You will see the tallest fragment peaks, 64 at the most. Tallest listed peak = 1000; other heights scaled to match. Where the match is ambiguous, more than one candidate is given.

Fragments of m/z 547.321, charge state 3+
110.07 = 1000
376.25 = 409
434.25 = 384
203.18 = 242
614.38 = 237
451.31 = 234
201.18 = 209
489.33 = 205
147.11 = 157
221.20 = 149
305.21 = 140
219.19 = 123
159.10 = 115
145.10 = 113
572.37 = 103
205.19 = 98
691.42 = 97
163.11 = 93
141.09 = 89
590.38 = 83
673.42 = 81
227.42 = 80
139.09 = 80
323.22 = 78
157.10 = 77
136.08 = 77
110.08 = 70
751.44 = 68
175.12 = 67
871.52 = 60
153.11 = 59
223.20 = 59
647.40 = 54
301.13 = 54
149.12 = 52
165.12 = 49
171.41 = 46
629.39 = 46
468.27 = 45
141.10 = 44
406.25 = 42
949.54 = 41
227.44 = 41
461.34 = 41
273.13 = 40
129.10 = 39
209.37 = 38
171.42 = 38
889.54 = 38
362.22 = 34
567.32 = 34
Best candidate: (itraq8)-ALTTPTHYK(itraq8) (0.99)
Modifications: an iTRAQ 8-plex tag on the N-terminus and an iTRAQ 8-plex tag on K9; Chemical formula: C61[13C]14H122N18[15N]2O20; Matched intensity: 51%; Measured neutral mass: 1638.941 Da
Fragment annotation:
110.07 = 1000 immonium H
376.25 = 409 b1
434.25 = 384 ?
203.18 = 242 ?
614.38 = 237 y2
451.31 = 234 y1
201.18 = 209 ?
489.33 = 205 b2
147.11 = 157 ?
221.20 = 149 ?
305.21 = 140 intact tag
219.19 = 123 ?
159.10 = 115 ?
145.10 = 113 ?
572.37 = 103 b3-H2O
205.19 = 98 ?
691.42 = 97 b4
163.11 = 93 ?
141.09 = 89 ?
590.38 = 83 b3
673.42 = 81 b4-H2O
227.42 = 80 ?
139.09 = 80 ?
323.22 = 78 ?
157.10 = 77 ?
136.08 = 77 immonium Y
110.08 = 70 ?
751.44 = 68 y3
175.12 = 67 ?
871.52 = 60 b6-H2O
153.11 = 59 ?
223.20 = 59 ?
647.40 = 54 ?
301.13 = 54 int(HY)
149.12 = 52 ?
165.12 = 49 ?
171.41 = 46 ?
629.39 = 46 ?
468.27 = 45 ?
141.10 = 44 ?
406.25 = 42 ?
949.54 = 41 y5
227.44 = 41 ?
461.34 = 41 a2
273.13 = 40 int(HY-CO)
129.10 = 39 ?
209.37 = 38 ?
171.42 = 38 ?
889.54 = 38 b6
362.22 = 34 ?
567.32 = 34 y7-H2O++

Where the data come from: The biological material was derived from Capra hircus. Sample conditions: strain: Anhui white goat; material: ovary; itraq mix: prepubertal and pubertal ovaries. Digestion of the proteins employed trypsin. What were the spectra measured on? Q Exactive HF.